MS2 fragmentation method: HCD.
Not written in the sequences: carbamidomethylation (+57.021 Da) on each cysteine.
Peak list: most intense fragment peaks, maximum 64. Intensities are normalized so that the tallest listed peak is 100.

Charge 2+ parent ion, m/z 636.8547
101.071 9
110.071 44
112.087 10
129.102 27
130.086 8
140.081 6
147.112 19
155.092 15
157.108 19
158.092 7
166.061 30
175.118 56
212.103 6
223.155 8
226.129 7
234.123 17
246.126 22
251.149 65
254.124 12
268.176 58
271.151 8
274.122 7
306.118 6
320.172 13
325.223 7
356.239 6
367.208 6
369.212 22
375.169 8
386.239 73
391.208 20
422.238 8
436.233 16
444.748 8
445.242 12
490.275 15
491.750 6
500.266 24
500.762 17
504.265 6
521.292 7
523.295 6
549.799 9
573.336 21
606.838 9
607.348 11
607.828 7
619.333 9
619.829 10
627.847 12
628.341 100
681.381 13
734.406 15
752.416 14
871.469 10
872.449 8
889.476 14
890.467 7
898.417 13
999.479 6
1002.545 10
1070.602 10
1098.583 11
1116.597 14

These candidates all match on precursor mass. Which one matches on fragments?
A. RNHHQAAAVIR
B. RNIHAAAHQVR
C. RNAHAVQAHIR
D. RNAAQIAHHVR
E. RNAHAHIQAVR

The answer is RNIHAAAHQVR, option B. Tally of matched b and y ions: 6 for A, 15 for B, 6 for C, 8 for D and 7 for E.

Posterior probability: 99%
Explained peaks:
immonium Q 101.071
immonium H 110.071
immonium R-NH3 112.087
y1-H2O 157.108
y1-NH3 158.092
y1 175.118
internal IH-CO 223.155
internal IH 251.149
b2-NH3 254.124
b2 271.151
a3 356.239
b3-NH3 367.208
b8^2+ 436.233
y8^2+ 445.242
b9-NH3^2+ 491.750
b9^2+ 500.266
b4-NH3 504.265
b4 521.292
b10^2+ 549.799
prec-H2O^2+ 627.847
prec-NH3^2+ 628.341
y6 681.381
b7 734.406
y7 752.416
b8 871.469
y8-NH3 872.449
y8 889.476
y9 1002.545
a10 1070.602
b10 1098.583
y10 1116.597